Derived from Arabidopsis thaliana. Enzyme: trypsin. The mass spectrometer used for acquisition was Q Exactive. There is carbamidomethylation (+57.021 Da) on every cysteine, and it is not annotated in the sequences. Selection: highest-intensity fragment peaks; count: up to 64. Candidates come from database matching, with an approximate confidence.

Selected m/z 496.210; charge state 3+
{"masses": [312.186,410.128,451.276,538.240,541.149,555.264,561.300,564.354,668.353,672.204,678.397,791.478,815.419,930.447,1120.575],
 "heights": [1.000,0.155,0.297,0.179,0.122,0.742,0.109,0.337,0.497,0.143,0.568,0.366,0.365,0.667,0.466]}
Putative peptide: M[Oxidation]DYMDFIQDHR
Posterior probability: 60%
Other contenders: MDYM[Oxidation]DFIQDHR [30%]
The fragments leave the site open.
Interpreted peaks, taking the likeliest candidate: y4 555.26, y7 930.45, y5 668.35, y6 815.42, y4-NH3 538.24, b5 672.20